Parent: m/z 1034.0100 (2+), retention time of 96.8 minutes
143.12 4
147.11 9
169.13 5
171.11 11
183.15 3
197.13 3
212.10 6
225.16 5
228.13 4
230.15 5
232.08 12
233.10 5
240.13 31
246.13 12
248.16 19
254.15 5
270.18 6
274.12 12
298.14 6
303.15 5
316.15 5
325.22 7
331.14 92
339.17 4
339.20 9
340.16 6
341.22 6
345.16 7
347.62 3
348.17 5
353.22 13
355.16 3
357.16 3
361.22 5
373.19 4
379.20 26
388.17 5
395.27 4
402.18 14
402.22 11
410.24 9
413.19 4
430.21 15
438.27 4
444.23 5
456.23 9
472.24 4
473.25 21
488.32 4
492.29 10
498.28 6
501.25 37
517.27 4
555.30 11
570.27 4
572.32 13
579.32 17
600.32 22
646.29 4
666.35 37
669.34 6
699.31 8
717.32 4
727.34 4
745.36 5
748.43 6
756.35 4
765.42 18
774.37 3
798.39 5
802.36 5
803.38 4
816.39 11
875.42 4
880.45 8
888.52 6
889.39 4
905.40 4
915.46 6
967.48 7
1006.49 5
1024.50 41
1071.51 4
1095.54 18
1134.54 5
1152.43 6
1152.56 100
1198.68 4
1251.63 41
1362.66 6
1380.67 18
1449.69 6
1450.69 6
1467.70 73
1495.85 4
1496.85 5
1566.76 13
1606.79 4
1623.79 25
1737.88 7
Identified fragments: a2+ (143.12), y1+ (147.11), b2+ (171.11), int. VGA (228.13), y2-H2O+ (230.15), int. AC[+57.0215] (232.08), int. MT (233.10), int. C[+57.0215]L-CO (246.13), y2+ (248.16), int. LGV (270.18), int. C[+57.0215]L (274.12), int. VSE-H2O (298.14), a3+ (303.15), int. VSE (316.15), b3+ (331.14), int. AC[+57.0215]L (345.16), y3+ (379.20), int. AC[+57.0215]LG (402.18), int. C[+57.0215]LGV (430.21), b4+ (444.23), a5+ (473.25), y4+ (492.29), b5+ (501.25), a6+ (572.32), y5+ (579.32), b6+ (600.32), y6+ (666.35), b7-H2O+ (669.34), y7+ (765.42), b8-H2O+ (798.39), b8+ (816.39), y8+ (880.45), b9+ (915.46), y9+ (967.48), y10-H2O+ (1006.49), y10+ (1024.50), y11+ (1095.54), y12-H2O+ (1134.54), y12+ (1152.56), y13+ (1251.63), y14-H2O+ (1362.66), y14+ (1380.67), y15-H2O+ (1449.69), y15-H2O+ isotope (1450.69), y15+ (1467.70), y16+ (1566.76), y17+ (1623.79)
Proposed peptides: {"VAC[+57.0215]LGVSEVGAGSDVSSIMTK": "confident, 99%"}
Modified residues: carbamidomethylation on C3
Explained intensity: 74%
Cleavages seen: 19 of 20
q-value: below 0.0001
From protein: Zgc:85777 (zgc:85777, A0A8P4FYT5)
Residues: 171-191
Taxon: Dicentrarchus labrax
Precursor neutral mass: 2066.005 Da
Residues whose order the peaks leave open: V1-A2

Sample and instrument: Sample origin: Dicentrarchus labrax. The sample: material: liver; time: 85 days of feeding. Peptides were generated by digestion with trypsin. Data were collected on Q Exactive.